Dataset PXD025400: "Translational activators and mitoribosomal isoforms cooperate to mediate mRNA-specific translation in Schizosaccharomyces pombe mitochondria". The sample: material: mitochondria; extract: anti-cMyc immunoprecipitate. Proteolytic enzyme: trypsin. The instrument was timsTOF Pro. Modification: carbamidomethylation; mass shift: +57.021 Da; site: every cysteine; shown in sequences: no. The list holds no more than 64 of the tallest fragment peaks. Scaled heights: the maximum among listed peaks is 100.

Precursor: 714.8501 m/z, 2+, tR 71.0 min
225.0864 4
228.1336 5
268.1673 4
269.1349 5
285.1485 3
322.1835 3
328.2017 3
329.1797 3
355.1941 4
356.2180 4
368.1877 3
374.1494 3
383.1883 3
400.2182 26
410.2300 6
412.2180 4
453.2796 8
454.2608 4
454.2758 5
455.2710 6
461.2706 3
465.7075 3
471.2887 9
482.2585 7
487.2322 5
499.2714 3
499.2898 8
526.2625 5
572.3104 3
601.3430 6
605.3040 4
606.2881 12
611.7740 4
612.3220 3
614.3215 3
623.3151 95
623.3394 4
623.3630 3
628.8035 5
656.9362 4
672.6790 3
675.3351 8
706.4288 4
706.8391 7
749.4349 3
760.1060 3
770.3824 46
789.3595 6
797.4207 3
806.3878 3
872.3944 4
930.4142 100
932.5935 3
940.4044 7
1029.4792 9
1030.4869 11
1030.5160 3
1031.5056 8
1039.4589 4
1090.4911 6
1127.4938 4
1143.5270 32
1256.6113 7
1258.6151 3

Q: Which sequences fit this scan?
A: ATLNVCFPYTSR - 0.99

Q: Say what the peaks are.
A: internal-LN (228.1336), b3-H2O (268.1673), internal-TLN (329.1797), internal-NVC (374.1494), b4-NH3 (383.1883), b4 (400.2182), y7++ (465.7075), b5-NH3 (482.2585), internal-LNVC (487.2322), b5 (499.2898), y4 (526.2625), y5-H2O (605.3040), y5-NH3 (606.2881), y5 (623.3151), y10++ (628.8035), y6 (770.3824), b7-NH3 (789.3595), b7 (806.3878), y7 (930.4142), y8 (1029.4792), y8 iso1 (1030.4869), y9 (1143.5270), y10 (1256.6113)

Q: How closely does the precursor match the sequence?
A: A theoretical m/z of 714.8506 puts the error at -0.8 ppm.

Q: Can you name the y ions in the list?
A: y4, y5, y6, y7, y8, y9 and y10.

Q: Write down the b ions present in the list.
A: b4, b5 and b7.